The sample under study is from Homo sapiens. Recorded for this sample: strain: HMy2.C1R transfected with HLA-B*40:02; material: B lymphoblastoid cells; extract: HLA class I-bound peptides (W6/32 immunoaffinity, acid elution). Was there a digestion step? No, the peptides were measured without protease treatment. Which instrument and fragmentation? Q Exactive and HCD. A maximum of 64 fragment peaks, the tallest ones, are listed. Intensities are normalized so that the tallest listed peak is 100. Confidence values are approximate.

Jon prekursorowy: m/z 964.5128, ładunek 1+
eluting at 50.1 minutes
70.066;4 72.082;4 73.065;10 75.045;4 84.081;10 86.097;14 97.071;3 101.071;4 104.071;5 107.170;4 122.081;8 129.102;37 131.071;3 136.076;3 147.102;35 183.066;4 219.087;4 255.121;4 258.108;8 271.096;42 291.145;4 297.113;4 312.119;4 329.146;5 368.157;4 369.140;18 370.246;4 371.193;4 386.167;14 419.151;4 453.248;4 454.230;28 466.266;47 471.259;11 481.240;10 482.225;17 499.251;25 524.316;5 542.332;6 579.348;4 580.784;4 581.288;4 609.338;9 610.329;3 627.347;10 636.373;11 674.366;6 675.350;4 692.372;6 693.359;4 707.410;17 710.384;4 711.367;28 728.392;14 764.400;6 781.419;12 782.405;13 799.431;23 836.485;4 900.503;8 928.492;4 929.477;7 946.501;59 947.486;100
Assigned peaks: 466.266 y_4; 579.348 y_5; 636.373 y_6; 707.410 y_7; 258.108 b_2; 329.146 b_3; 386.167 b_4; 499.251 b_5; 627.347 b_6; 728.392 b_7; 799.431 b_8; 368.157 b_4-H2O; 369.140 b_4-NH3; 481.240 b_5-H2O; 482.225 b_5-NH3; 609.338 b_6-H2O; 710.384 b_7-H2O; 711.367 b_7-NH3; 781.419 b_8-H2O; 782.405 b_8-NH3; 101.071 a_1; 471.259 a_5; 946.501 parent-H2O; 947.486 parent-NH3; 370.246 internal-AGIK; 371.193 internal-EAGI; 84.081 immonium K-NH3; 86.097 immonium L/I
Assignment: QEAGIKTAF, probability 99%
Modifications: none | Elemental formula: C43H69N11O14 | Monoisotopic mass: 963.5025 Da | Precursor error: +3.1 ppm | Taxon: Homo sapiens | Observed mass: 963.506 Da | Order taken from the database: Q1-E2